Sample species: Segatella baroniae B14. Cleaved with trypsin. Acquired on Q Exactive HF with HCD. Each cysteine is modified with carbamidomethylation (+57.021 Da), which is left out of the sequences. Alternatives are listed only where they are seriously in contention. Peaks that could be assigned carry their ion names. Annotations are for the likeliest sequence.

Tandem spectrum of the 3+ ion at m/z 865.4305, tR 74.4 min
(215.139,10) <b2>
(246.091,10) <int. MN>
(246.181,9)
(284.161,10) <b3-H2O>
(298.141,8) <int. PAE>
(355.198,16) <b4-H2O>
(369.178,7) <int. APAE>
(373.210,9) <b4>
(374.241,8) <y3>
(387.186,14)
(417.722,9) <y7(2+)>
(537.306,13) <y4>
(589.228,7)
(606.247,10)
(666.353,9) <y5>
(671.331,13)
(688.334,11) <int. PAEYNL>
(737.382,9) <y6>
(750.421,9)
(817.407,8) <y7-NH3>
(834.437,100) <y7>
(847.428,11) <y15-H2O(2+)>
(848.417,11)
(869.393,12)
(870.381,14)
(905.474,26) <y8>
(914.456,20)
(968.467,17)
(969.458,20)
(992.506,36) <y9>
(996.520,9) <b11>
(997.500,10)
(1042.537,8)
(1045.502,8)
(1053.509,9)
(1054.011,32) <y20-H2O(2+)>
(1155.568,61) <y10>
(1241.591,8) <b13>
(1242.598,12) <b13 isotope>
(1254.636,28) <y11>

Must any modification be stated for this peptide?
None to report.

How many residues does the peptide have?
25 residues long.

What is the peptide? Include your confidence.
ITSAPGANNGIMNVVYSAPAEYNLK 99%

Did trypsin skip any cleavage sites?
None were missed.

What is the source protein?
Putative membrane protein (PBR_2390, D8DUB4), residues 420 to 444.

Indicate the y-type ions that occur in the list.
y3, y4, y5, y6, y7, y8, y9, y10 and y11.

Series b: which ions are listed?
b2, b4, b11 and b13.